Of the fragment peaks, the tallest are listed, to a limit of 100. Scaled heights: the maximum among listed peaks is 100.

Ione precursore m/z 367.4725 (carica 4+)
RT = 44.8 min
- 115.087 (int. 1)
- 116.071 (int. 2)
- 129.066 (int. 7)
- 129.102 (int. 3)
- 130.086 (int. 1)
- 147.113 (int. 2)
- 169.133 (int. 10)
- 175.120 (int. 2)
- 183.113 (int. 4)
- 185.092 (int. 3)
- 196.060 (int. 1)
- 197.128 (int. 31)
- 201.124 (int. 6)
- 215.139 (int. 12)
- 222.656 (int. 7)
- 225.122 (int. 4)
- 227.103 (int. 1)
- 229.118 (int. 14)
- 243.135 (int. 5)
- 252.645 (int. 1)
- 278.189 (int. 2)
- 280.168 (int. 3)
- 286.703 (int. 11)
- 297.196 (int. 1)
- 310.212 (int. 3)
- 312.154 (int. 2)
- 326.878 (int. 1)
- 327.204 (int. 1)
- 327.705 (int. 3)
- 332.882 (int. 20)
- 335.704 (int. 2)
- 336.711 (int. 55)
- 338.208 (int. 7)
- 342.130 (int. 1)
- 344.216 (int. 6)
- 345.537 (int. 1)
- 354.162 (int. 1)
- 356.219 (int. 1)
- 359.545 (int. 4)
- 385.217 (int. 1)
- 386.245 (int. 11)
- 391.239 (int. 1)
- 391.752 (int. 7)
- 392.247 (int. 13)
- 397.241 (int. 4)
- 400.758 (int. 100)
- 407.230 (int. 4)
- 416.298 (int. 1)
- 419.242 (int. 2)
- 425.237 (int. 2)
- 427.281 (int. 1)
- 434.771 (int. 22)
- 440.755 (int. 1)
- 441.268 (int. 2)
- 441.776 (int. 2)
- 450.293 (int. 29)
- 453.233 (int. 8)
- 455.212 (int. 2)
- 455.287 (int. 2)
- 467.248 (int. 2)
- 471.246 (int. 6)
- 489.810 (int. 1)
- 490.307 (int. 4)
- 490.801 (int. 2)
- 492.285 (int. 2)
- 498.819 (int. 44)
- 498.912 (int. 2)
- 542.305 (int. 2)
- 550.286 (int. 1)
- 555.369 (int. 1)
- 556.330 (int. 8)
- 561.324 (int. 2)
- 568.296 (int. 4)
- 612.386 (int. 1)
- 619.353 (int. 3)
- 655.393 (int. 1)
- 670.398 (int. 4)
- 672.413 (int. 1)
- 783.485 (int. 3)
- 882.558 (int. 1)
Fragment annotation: 147.113 is y1 +K, 416.298 is y3 +IR, 286.703 is y4^2 +R, 344.216 is y5^2 +D, 400.758 is y6^2 +L, 450.293 is y7^2 +V, 498.819 is y8^2 +P, 332.882 is y8^3, 556.330 is y9^2 +D, 243.135 is b2 +EI, 356.219 is b3 +I, 471.246 is b4 +D, 568.296 is b5 +P, 129.102 is y1-H2O, 130.086 is y1-NH3, 555.369 is y4-NH3, 278.189 is y4-NH3^2, 670.398 is y5-NH3, 335.704 is y5-NH3^2, 783.485 is y6-NH3, 391.752 is y6-H2O^2, 392.247 is y6-NH3^2, 882.558 is y7-NH3, 441.776 is y7-NH3^2, 489.810 is y8-H2O^2, 490.307 is y8-NH3^2, 225.122 is b2-H2O, 338.208 is b3-H2O, 453.233 is b4-H2O, 550.286 is b5-H2O, 215.139 is a2, 169.133 is internal PV-CO, 197.128 is internal PV, 201.124 is internal ID-CO, 229.118 is internal ID, 310.212 is internal PVL, 312.154 is internal DPV, 385.217 is internal LDR, 425.237 is internal IDPV
Best hit: EIIDPVLDRIRK (99%)
Monoisotopic mass: 1465.8617 Da; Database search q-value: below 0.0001; Source protein: Tubulin alpha-4A chain (TUBA4A, P68366); Residues: 113-124; Protein's organism: Homo sapiens; Observed mass: 1465.861 Da; Order not shown by the fragments: E1-I2, I10-R11

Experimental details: Species in the dataset: Homo sapiens and Mus musculus. Sample conditions: strain: C57BL/6; material: cerebellum; genotype: Sacs knockout; extract: whole tissue lysate (8 M urea); method: Orbitrap Exploris 480. Peptides were produced with trypsin as the protease. Which fragmentation method? HCD.